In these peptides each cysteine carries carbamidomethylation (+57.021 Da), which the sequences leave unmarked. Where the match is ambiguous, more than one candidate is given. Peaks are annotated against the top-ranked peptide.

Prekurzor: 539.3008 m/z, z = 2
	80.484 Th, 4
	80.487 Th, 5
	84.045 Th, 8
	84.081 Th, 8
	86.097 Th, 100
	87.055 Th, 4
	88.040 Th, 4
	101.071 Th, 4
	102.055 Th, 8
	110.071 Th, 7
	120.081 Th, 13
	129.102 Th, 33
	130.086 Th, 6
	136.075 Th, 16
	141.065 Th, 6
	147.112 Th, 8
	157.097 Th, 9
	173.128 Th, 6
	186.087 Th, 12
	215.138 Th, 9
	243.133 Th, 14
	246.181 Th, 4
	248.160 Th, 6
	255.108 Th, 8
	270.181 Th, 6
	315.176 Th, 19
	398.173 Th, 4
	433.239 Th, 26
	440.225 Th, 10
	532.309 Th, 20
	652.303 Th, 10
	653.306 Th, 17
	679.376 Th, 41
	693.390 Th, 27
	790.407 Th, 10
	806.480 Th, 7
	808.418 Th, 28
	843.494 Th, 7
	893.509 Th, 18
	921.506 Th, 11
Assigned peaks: [(147.112, "y1 +K"), (248.160, "y2 +T"), (433.239, "y4 +GQ"), (532.309, "y5 +V"), (679.376, "y6 +F"), (808.418, "y7 +E"), (921.506, "y8 +I"), (157.097, "b2 +GV"), (270.181, "b3 +I"), (130.086, "y1-NH3"), (790.407, "y7-H2O"), (129.102, "a2"), (186.087, "internal GQ"), (215.138, "internal IE-CO"), (243.133, "internal IE"), (84.045, "E-H2O immonium"), (84.081, "K-NH3 immonium"), (86.097, "L/I immonium"), (101.071, "Q immonium"), (102.055, "E immonium"), (120.081, "F immonium")]
ID: GVIEFVGQTK
Certainty: confident, 99%
Modified residues: none; Chemical formula: C49H80N12O15; Calculated monoisotopic mass: 1076.5866 Da

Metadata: The origin of the sample is Schistosoma mansoni. The sample: material: esophageal fragment of adult worm; time: adult, 45 days after mouse infection. The enzyme used for digestion was trypsin. The instrument used was Q Exactive HF.